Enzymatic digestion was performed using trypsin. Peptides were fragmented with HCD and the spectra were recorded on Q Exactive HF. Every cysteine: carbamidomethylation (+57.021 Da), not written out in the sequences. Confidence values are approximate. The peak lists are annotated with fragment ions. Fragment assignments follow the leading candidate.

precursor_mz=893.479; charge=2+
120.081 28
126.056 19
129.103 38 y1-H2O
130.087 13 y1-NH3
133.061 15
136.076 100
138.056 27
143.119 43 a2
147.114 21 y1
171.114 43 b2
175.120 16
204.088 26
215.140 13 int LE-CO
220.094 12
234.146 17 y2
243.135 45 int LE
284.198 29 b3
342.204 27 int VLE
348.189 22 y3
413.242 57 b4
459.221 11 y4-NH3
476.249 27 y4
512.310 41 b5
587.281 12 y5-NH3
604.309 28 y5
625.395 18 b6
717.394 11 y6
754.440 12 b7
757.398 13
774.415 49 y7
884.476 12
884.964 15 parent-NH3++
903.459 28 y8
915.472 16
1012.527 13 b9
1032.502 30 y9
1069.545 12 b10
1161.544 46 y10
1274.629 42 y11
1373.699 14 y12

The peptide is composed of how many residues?
16 amino acid residues.

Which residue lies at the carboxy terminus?
Lysine [K].

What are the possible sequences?
1) AVLEVIEEEGLQQNSK (almost certain, 99%)

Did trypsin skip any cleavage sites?
None were missed.

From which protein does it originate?
Alanine--glyoxylate aminotransferase 2, mitochondrial (A0A8R1WNA8), residues 363 to 378.

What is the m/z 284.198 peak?
m/z: 284.198 | Ion: b3 | Description: the first 3 residues (AVL), charge 1+

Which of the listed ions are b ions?
b2, b3, b4, b5, b6, b7, b9 and b10.